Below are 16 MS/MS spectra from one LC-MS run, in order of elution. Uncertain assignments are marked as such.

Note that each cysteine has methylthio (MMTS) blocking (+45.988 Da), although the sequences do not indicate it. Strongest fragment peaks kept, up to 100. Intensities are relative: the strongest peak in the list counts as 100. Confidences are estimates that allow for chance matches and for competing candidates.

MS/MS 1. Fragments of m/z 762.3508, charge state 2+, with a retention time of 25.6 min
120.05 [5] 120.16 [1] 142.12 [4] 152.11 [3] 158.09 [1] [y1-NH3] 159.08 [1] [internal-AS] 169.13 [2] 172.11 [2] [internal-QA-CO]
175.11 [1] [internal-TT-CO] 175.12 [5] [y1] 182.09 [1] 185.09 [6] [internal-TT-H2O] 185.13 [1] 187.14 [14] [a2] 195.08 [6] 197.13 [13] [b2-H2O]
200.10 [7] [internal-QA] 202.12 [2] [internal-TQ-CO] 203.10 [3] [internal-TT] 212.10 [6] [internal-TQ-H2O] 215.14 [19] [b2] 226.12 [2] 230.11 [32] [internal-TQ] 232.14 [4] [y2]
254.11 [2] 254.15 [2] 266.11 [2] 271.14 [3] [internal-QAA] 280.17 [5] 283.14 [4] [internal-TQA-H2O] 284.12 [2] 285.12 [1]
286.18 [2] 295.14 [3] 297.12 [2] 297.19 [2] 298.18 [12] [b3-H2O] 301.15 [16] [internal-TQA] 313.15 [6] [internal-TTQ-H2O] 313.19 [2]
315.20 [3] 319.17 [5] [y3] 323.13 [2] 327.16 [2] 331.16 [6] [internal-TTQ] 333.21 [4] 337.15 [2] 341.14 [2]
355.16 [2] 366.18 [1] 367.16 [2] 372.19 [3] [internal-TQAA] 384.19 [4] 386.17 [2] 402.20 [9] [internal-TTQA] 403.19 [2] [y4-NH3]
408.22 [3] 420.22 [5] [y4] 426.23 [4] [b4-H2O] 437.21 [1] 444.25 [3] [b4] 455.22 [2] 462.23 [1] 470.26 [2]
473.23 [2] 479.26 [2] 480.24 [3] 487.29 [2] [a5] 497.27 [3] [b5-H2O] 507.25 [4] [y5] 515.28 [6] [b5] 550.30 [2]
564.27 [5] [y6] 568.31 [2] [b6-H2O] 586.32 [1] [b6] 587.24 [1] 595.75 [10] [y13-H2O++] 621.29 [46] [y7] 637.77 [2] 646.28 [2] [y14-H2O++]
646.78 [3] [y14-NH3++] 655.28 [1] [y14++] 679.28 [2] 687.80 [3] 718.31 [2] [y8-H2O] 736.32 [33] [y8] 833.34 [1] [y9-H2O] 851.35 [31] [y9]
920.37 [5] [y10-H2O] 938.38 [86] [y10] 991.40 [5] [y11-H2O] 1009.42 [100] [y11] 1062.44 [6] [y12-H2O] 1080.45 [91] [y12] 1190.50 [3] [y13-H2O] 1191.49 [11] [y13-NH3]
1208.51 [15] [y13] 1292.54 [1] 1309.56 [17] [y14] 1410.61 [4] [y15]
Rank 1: LTTQAASDDGGSTSGR, 0.99
Formula: C58H98N20O28
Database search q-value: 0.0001
Organism: Marchantia polymorpha

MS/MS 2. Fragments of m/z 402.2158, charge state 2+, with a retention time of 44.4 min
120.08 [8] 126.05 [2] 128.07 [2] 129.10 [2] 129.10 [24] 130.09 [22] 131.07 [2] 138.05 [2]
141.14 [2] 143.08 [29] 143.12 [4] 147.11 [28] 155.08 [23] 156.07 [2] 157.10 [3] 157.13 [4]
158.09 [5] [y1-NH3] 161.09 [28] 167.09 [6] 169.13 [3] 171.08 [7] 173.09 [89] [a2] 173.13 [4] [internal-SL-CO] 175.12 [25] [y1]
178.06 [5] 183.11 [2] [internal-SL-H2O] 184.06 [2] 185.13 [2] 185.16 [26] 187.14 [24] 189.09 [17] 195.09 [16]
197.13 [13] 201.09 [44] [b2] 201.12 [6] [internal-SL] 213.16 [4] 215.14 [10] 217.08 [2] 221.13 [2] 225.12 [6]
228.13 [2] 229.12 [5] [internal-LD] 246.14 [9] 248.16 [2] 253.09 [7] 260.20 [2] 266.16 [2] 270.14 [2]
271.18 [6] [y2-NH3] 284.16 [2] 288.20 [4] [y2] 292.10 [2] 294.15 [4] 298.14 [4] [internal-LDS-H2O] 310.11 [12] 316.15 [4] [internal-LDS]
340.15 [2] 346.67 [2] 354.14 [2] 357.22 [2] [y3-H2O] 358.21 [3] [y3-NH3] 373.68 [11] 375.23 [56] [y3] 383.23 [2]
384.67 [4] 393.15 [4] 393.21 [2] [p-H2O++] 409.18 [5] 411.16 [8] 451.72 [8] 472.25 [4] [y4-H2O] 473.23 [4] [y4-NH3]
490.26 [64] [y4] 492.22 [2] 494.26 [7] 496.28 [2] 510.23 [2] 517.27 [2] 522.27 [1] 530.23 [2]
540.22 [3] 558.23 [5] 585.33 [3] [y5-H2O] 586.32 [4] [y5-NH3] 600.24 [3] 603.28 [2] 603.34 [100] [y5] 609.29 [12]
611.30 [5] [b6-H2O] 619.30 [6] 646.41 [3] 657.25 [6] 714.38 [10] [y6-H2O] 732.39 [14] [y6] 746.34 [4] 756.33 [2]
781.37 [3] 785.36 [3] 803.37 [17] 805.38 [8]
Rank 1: AELDSLR, 0.99
Formula: C33H58N10O13
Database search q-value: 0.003
Organism: Marchantia polymorpha

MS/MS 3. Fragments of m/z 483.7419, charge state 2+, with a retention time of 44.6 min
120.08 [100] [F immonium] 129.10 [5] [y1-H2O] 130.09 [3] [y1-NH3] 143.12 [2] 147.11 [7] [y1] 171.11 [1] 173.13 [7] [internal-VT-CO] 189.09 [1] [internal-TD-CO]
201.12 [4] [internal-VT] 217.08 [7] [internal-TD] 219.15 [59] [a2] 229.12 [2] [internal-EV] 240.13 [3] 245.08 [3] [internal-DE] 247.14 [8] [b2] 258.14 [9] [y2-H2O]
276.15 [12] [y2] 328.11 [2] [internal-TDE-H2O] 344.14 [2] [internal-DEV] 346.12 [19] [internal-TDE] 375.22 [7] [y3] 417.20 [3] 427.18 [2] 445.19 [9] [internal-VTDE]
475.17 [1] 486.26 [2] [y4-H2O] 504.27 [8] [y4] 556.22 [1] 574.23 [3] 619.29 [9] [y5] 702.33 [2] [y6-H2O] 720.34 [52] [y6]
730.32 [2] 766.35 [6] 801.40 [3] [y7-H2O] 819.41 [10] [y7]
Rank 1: FVTDEVEK, 0.99
Formula: C43H67N9O16
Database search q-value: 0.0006

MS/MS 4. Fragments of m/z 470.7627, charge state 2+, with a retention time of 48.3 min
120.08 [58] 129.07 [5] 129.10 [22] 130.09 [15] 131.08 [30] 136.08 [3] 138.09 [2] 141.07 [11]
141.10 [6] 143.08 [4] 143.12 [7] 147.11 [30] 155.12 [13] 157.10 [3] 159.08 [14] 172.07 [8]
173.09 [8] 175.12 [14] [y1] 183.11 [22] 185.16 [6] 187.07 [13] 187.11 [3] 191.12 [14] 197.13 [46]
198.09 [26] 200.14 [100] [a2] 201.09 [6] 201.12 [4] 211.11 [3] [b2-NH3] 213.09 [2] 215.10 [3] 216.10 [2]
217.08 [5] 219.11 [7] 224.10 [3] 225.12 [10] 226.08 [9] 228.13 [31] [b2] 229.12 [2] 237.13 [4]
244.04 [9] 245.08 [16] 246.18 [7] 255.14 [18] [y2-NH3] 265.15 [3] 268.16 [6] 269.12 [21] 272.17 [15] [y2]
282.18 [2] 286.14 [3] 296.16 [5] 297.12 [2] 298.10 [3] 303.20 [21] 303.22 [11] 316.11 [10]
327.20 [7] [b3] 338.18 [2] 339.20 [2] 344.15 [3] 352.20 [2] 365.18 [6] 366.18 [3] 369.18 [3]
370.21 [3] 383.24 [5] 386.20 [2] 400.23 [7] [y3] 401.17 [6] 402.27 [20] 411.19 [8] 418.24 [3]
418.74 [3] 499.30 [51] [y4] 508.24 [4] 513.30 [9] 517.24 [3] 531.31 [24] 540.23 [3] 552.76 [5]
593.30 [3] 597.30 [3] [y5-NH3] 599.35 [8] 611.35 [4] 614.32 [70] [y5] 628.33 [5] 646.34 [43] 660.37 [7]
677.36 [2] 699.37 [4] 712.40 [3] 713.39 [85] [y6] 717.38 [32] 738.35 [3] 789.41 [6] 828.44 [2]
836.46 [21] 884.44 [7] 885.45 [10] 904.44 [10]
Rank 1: NLVDVQPR, 0.99
Formula: C40H69N13O13
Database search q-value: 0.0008
Likely co-fragmented peptide: SAFAEDEELDKR, charge 3, m/z 470.56; its peaks: 159.08 = b2 | 303.22 = y2 | 418.24 = y3 | 660.37 = y5 | 789.41 = y6 | 904.44 = y7

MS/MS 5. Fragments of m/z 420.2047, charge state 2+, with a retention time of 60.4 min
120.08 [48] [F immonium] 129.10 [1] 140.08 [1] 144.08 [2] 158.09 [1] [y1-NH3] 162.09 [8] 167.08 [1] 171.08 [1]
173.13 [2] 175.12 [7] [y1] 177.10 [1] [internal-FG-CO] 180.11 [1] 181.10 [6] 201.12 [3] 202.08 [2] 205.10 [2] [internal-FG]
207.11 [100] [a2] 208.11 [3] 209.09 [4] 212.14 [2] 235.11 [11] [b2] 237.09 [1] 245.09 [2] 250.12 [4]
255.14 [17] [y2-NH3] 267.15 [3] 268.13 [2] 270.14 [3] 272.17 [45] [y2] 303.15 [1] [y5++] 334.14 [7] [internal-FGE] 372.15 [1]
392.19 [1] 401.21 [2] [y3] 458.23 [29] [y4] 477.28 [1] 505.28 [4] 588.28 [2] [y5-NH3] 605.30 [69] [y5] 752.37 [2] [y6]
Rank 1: SFFGEPR, 0.99
Formula: C39H54N10O11
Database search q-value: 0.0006

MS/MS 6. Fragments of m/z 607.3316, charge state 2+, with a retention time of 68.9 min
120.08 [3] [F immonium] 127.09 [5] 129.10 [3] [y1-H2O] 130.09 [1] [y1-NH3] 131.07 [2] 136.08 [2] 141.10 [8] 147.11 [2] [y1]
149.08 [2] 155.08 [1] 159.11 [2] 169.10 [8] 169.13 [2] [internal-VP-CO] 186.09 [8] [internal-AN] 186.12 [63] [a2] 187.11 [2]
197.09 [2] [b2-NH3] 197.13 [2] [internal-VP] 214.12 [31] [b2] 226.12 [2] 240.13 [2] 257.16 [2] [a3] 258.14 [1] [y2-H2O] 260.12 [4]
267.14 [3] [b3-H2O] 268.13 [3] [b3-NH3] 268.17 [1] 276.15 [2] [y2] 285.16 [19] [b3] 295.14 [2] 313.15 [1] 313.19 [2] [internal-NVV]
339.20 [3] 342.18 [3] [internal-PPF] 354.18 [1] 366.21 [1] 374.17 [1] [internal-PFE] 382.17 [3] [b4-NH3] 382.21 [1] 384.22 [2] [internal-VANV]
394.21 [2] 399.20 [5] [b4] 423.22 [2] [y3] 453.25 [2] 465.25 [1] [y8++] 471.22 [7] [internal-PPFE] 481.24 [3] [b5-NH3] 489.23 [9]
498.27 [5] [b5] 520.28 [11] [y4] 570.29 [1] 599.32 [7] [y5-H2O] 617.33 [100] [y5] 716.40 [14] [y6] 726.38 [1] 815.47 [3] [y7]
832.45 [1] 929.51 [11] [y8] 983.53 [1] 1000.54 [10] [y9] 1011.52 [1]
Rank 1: NVANVVPPFEK, 0.99
Formula: C56H88N14O16
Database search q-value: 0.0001

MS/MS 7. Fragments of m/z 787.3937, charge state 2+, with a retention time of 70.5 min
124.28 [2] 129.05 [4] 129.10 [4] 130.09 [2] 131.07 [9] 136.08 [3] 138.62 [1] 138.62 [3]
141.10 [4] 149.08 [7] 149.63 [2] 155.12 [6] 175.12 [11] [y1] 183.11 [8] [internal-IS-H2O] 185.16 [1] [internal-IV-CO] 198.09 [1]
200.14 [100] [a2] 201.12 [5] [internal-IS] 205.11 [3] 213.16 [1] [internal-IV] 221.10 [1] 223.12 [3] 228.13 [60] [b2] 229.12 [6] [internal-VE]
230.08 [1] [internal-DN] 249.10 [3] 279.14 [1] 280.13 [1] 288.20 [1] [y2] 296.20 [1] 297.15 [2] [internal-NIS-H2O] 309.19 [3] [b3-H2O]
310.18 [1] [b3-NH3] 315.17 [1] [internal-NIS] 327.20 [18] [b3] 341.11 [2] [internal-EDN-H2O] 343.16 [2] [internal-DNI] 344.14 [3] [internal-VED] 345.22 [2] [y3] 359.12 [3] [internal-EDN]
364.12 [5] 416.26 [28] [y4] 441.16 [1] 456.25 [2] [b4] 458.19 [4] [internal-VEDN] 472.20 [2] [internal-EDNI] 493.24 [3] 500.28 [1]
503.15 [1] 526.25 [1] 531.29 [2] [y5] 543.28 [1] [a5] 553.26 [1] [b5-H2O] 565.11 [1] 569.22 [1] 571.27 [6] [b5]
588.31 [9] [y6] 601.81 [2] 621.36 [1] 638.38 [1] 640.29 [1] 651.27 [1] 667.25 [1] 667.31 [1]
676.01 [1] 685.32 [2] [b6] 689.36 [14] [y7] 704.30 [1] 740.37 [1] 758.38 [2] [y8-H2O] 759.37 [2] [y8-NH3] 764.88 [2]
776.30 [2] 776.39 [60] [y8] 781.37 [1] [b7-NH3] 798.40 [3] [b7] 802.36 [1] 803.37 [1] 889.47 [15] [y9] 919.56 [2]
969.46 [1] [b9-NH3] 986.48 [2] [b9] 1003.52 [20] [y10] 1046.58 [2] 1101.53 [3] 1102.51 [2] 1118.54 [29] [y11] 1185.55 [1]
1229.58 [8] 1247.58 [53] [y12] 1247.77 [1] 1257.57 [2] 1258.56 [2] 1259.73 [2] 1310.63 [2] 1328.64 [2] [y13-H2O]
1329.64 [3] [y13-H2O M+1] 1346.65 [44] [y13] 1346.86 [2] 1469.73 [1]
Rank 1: NIVEDNISTGDAGLR, 0.99
Formula: C64H108N20O26
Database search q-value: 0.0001
Organism: Marchantia polymorpha

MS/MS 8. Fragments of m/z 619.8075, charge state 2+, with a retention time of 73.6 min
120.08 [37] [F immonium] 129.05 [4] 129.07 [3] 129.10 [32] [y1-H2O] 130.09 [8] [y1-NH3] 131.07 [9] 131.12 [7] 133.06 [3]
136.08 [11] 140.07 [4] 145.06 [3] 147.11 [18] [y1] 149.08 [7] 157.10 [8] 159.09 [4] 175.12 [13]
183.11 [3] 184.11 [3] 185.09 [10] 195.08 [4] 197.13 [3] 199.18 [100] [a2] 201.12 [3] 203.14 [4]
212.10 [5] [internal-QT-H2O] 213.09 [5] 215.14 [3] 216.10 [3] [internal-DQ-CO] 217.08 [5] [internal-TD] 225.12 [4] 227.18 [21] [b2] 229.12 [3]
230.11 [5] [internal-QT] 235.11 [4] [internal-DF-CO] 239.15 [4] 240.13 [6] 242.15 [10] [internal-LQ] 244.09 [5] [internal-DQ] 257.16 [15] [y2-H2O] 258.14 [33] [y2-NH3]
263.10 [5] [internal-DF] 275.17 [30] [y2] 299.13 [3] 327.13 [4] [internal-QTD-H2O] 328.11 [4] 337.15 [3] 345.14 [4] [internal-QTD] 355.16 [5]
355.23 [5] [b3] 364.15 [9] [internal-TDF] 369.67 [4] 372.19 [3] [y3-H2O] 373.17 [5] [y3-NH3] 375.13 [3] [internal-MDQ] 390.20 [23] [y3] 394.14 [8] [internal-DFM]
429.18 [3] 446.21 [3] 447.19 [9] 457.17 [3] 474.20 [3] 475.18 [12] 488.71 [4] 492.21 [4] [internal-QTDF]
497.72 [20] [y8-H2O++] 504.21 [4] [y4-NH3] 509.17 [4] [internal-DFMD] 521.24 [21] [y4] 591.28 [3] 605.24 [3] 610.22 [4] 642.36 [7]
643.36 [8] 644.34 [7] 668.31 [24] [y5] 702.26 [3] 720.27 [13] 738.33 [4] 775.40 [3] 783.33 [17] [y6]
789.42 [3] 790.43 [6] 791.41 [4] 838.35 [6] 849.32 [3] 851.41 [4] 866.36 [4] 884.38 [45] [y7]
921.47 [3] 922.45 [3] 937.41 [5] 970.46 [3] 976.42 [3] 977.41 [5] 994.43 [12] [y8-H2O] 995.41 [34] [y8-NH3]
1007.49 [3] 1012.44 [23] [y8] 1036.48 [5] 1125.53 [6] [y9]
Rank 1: LLQTDFMDQK, 0.99
Formula: C54H87N13O18S
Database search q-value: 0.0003
Organism: Marchantia polymorpha

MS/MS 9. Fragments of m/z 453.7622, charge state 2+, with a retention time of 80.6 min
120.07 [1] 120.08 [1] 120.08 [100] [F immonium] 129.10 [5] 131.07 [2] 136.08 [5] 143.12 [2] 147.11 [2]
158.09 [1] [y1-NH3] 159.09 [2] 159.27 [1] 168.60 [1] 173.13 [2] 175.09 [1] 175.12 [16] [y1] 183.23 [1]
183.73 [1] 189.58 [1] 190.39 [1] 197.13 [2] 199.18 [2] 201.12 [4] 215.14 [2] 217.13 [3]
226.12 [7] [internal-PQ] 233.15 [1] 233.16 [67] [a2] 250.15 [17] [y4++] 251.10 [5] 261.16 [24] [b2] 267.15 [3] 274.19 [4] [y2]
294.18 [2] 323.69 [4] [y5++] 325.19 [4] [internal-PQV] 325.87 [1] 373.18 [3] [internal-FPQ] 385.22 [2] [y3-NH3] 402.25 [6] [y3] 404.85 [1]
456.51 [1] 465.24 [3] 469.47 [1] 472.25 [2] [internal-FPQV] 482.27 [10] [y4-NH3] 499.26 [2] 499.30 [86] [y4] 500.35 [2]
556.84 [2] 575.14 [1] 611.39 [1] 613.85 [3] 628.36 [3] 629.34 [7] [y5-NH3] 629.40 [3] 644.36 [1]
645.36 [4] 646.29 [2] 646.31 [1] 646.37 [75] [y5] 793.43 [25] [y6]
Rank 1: LFFPQVR, 0.95
Formula: C45H67N11O9
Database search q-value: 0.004

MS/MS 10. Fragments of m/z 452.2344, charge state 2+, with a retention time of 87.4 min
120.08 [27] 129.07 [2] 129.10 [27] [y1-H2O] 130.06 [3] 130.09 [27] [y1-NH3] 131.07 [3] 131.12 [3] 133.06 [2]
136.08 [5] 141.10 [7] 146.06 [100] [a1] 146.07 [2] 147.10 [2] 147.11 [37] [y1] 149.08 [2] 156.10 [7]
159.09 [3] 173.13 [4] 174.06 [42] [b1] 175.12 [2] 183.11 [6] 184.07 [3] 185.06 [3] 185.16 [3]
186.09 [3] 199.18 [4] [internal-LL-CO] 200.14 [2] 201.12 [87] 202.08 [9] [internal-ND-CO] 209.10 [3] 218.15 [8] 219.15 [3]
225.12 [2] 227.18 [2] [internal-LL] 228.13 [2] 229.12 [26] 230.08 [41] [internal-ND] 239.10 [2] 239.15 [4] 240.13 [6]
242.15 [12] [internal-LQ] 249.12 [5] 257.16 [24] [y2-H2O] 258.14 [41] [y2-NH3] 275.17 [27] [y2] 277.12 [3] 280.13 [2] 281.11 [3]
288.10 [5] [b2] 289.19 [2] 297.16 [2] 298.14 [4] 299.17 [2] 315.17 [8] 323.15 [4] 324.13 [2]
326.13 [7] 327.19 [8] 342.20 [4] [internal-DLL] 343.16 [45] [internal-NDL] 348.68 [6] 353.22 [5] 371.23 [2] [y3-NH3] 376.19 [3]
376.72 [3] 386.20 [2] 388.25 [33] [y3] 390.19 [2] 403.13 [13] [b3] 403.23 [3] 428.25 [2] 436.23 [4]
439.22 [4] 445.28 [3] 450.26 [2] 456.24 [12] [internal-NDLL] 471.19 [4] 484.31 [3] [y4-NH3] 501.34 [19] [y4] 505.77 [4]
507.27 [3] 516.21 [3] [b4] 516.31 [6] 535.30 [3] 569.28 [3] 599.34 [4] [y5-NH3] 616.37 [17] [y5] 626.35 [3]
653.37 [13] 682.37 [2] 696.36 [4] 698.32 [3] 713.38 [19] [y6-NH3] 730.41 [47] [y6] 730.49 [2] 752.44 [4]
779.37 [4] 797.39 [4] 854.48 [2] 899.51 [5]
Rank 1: (ac)-MNDLLQK, 0.99
Formula: C38H66N10O13S
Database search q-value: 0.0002
Likely co-fragmented peptide: DIVEFVHANIAK, charge 3, m/z 452.58; its peaks: 218.15 = y2 | 229.12 = b2 | 445.28 = y4 | 516.31 = y5 | 653.37 = y6 | 752.44 = y7 | 899.51 = y8

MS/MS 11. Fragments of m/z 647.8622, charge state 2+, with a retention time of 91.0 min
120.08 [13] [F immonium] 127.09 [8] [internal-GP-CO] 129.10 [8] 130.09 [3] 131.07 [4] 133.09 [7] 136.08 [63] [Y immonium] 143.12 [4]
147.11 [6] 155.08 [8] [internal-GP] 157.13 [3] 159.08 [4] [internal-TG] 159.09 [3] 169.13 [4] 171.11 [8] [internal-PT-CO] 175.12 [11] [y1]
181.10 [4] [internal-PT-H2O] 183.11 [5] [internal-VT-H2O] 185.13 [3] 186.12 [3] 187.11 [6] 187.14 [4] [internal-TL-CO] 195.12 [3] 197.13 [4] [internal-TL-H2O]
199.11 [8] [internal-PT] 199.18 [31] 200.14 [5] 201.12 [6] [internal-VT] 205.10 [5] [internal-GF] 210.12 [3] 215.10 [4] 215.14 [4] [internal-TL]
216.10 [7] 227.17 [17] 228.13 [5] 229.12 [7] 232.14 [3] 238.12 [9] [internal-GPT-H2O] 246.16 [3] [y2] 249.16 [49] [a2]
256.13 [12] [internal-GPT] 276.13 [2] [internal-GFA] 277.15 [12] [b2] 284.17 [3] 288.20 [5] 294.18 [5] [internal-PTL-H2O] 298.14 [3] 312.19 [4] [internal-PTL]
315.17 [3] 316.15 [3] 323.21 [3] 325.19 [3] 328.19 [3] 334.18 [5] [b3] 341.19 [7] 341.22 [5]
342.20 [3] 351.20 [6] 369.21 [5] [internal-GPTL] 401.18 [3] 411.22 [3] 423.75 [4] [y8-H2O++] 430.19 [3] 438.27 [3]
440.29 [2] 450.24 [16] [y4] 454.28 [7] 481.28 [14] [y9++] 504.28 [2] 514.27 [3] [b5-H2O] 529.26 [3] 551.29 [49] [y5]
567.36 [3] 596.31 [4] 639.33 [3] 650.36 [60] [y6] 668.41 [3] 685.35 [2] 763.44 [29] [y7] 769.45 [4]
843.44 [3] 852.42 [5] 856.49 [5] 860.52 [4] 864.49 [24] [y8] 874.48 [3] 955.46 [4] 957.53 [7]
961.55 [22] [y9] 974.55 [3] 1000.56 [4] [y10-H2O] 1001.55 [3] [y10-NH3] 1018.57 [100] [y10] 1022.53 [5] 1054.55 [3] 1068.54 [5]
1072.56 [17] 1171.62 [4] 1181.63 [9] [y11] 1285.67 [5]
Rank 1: LYGPTLVTGFAR, 0.99
Formula: C61H95N15O16
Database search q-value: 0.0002
Organism: Marchantia polymorpha

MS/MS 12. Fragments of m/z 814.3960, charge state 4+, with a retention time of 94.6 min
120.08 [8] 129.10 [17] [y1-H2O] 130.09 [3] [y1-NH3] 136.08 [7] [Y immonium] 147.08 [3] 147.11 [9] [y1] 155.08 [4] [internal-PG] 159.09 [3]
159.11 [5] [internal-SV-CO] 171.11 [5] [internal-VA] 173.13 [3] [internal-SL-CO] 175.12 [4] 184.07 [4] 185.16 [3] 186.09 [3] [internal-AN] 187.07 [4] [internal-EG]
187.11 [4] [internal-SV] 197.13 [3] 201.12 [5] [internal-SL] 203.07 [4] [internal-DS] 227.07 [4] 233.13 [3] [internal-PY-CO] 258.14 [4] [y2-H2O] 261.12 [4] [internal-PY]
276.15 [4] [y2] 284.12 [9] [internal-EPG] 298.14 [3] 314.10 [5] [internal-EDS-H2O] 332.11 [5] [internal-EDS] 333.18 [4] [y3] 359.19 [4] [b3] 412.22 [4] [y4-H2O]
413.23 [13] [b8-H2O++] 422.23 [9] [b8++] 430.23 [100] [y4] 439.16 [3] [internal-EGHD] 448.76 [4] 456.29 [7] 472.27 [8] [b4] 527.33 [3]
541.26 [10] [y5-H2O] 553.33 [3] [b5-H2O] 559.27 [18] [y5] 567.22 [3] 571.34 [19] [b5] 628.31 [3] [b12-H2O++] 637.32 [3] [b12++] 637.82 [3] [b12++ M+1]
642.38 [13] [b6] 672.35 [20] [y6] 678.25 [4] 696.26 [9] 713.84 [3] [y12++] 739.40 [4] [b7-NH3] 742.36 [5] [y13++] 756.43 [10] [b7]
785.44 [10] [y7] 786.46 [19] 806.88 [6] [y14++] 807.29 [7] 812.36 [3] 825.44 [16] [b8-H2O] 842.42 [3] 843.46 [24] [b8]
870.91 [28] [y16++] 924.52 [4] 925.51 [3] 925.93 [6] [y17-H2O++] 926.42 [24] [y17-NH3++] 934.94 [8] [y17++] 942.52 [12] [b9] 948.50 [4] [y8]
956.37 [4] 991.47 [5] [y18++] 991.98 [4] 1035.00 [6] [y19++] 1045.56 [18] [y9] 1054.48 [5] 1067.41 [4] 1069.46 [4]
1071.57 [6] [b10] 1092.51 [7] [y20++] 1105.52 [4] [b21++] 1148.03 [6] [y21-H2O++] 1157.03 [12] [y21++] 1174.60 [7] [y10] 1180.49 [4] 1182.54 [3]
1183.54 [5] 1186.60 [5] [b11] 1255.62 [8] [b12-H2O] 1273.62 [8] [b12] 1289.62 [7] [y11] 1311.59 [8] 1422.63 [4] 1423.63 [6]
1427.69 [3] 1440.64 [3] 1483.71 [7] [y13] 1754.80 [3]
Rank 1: KTEIVANSVEDSLQGAEGHDEPYIIEPGEK, 0.99
Formula: C140H220N36O53
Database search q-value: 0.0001

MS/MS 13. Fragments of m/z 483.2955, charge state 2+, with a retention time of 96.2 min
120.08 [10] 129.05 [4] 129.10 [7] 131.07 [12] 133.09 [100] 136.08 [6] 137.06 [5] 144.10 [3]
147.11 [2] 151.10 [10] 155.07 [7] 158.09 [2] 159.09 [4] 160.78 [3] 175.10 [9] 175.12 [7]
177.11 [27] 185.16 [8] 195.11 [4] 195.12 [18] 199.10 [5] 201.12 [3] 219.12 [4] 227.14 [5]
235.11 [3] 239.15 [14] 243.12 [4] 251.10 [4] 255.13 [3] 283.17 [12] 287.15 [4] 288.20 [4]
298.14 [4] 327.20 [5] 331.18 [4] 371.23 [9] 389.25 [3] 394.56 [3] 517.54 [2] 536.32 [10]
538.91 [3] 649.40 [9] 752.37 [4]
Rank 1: unassigned

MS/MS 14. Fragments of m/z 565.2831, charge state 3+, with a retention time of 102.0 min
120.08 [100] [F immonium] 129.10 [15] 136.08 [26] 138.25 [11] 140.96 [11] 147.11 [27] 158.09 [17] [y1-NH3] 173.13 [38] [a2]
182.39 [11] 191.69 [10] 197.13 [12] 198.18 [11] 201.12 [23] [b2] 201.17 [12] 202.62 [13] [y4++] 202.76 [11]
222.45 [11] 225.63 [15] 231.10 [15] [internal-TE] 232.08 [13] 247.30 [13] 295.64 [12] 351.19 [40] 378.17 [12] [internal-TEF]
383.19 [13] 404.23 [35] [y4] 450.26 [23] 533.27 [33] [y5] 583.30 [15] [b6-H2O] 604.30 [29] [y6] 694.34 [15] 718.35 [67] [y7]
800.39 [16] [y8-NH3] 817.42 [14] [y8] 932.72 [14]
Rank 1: TVDALTEFVNAEAGTR, 0.90
Formula: C72H116N20O27
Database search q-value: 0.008
Organism: Marchantia polymorpha

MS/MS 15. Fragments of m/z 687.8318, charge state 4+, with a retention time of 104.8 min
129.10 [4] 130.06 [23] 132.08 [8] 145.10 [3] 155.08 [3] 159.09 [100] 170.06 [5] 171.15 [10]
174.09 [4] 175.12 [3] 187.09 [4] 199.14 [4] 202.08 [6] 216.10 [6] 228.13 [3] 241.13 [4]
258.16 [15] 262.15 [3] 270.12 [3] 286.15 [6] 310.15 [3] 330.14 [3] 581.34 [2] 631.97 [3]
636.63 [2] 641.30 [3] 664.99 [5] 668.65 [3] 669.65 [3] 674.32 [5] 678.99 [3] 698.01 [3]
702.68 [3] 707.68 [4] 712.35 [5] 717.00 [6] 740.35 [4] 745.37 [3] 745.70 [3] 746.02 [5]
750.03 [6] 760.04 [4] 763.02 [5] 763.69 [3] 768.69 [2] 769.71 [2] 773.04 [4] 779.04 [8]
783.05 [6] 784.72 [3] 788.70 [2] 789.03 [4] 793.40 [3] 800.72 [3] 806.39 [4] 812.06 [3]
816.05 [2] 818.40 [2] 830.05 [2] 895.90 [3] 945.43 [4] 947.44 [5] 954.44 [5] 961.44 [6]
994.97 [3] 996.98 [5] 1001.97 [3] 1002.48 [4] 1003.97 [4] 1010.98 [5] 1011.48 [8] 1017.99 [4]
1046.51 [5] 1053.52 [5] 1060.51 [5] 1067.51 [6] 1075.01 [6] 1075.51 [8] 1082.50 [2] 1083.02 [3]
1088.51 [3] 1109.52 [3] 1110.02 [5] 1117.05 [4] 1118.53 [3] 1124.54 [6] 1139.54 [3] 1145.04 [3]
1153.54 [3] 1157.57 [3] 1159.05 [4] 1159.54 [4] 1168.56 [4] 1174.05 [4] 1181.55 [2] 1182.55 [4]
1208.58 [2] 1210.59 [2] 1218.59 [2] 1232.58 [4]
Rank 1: unidentified

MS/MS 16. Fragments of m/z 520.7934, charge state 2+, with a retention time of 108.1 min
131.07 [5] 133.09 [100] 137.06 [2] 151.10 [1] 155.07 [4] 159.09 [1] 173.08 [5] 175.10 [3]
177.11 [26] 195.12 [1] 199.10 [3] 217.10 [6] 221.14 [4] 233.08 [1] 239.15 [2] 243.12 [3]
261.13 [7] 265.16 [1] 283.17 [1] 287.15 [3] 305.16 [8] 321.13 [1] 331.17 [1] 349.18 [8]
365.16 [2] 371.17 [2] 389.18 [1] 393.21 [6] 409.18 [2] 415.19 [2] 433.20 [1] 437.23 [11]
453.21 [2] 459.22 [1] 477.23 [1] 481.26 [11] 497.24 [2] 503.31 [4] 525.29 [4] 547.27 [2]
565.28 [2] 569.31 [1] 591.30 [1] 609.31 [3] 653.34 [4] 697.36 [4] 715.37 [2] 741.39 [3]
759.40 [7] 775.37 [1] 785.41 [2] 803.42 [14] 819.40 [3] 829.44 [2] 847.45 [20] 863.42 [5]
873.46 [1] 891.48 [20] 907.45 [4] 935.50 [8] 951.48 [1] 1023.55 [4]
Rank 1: no confident match

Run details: The analysed material came from Marchantia polymorpha. Proteins were proteolysed with trypsin. Fragmentation by HCD; spectra measured on Orbitrap Exploris 480.